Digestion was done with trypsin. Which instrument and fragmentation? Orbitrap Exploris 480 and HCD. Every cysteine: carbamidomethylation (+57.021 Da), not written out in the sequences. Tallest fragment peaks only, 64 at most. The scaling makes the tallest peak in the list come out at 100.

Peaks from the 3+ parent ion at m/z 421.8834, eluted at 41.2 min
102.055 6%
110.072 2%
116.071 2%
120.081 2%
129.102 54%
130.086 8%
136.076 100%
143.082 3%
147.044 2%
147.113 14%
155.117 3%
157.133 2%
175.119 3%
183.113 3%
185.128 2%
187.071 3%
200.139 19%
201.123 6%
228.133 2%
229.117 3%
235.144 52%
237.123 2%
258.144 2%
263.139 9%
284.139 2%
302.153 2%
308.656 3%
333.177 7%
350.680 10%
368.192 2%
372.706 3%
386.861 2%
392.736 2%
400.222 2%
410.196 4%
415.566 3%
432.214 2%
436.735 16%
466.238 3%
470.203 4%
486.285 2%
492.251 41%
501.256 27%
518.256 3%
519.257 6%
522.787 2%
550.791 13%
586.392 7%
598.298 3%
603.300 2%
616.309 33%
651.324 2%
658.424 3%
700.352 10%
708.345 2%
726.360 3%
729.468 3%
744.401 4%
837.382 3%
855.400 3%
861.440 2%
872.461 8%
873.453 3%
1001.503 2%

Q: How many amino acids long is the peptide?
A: It has 11 residues.

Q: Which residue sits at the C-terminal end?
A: K = lysine.

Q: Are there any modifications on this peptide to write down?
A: No modification to report.

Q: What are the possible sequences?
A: YVEGAKPWGEK
Certainty: secure

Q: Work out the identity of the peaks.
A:
m/z 147.113: y1
m/z 333.177: y3
m/z 519.257: y4
m/z 616.309: y5
m/z 308.656: y5++
m/z 744.401: y6
m/z 372.706: y6++
m/z 872.461: y8
m/z 436.735: y8++
m/z 1001.503: y9
m/z 501.256: y9++
m/z 550.791: y10++
m/z 263.139: b2
m/z 466.238: b8++
m/z 129.102: y1-H2O
m/z 130.086: y1-NH3
m/z 258.144: y2-H2O
m/z 598.298: y5-H2O
m/z 492.251: y9-H2O++
m/z 235.144: a2
m/z 187.071: internal EG
m/z 200.139: internal AK
m/z 201.123: internal VE-CO
m/z 229.117: internal VE
m/z 284.139: internal PW
m/z 470.203: internal PWGE
m/z 102.055: immonium E
m/z 136.076: immonium Y

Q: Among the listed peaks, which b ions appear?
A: b2 and b8.